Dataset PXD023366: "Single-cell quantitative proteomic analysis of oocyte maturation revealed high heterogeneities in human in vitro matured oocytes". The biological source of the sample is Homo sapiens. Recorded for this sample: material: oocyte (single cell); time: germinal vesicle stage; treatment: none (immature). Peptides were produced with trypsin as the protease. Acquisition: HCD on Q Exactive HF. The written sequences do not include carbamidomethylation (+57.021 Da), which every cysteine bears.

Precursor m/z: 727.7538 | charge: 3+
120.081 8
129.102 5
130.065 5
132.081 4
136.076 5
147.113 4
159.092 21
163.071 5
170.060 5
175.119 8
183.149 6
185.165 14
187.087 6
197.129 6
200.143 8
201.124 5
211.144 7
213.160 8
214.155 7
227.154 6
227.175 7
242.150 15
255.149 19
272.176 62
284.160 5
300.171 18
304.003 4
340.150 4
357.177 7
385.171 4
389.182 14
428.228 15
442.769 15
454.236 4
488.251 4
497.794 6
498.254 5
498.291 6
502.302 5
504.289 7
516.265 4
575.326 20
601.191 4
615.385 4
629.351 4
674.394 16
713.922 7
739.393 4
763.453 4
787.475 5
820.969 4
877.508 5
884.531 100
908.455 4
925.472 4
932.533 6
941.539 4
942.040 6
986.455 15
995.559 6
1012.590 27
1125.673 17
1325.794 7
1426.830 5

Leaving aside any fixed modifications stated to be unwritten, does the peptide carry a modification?
No, none.

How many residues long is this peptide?
A total of 19 residues.

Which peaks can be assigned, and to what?
175.119 = y1, 504.289 = y4, 575.326 = y5, 674.394 = y6, 787.475 = y7, 884.531 = y8, 442.769 = y8²⁺, 1012.590 = y9, 1125.673 = y10, 1325.794 = y12, 1426.830 = y13, 713.922 = y13²⁺, 763.453 = y14²⁺, 820.969 = y15²⁺, 877.508 = y16²⁺, 941.539 = y17²⁺, 300.171 = b2, 428.228 = b3, 995.559 = y9-NH3, 497.794 = y9-H2O²⁺, 932.533 = y17-H2O²⁺, 925.472 = b8-H2O, 272.176 = a2, 183.149 = internal PL-CO, 185.165 = internal LV-CO, 201.124 = internal VT, 211.144 = internal PL, 213.160 = internal LV, 214.155 = internal IQ-CO, 227.175 = internal LL, 242.150 = internal IQ, 357.177 = internal QID, 159.092 = Imm-W, 498.291 = y9-H2O²⁺+i, 942.040 = y17²⁺+i

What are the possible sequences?
WIQIDVTSLLQPLVASNKR (high)

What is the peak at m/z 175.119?
The peak at m/z 175.119 belongs to y1, i.e. the last residue (R), charge 1+.

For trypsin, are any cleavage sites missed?
1 altogether: after K18.